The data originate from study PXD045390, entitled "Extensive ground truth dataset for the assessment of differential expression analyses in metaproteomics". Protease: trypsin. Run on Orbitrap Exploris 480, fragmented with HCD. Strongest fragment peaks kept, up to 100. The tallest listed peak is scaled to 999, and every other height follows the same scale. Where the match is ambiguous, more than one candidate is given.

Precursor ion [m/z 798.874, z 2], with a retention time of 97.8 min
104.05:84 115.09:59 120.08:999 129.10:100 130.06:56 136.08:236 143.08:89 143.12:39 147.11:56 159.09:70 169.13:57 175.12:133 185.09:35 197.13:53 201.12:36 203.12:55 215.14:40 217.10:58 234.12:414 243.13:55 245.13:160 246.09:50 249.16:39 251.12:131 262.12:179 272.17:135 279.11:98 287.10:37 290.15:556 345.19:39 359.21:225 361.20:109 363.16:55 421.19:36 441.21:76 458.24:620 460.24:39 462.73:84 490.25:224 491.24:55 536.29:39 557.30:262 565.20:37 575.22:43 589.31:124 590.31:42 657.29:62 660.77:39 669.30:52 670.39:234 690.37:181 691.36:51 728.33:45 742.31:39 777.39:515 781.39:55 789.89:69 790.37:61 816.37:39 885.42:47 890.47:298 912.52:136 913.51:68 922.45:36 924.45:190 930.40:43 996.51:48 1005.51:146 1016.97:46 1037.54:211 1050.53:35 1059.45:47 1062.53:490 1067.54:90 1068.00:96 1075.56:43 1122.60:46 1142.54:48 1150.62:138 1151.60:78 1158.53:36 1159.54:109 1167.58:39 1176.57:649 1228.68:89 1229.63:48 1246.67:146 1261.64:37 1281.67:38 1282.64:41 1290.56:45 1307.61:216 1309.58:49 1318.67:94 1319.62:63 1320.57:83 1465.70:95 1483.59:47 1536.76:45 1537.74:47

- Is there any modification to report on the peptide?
  No.

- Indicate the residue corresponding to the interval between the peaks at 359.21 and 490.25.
  The separation is 131.04, consistent with methionine (M) at residue mass 131.04.

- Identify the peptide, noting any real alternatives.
  AAFMNGDLSTVMSPR
P(correct): 0.90
Next best: none

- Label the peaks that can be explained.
  104.05 imm(M); 115.09 a(2); 120.08 imm(F); 143.08 b(2); 175.12 y(1); 185.09 int(SP); 201.12 int(LS); 246.09 int(MN); 251.12 int(FM-CO); 272.17 y(2); 279.11 int(FM); 287.10 int(NGD); 290.15 b(3); 359.21 y(3); 421.19 b(4); 490.25 y(4); 575.22 b(6)-NH3; 589.31 y(5); 690.37 y(6); 777.39 y(7); 790.37 p-NH3++; 890.47 y(8); 1005.51 y(9); 1062.53 y(10); 1159.54 y(11)-NH3; 1176.57 y(11); 1307.61 y(12)
Further peaks fit a co-eluting peptide: NFTTGNSHAFGGEYLELVPGER [z=3] - 262.12 b(2); 458.24 y(4); 557.30 y(5); 912.52 y(8); 1261.64 y(11); 1318.67 y(12)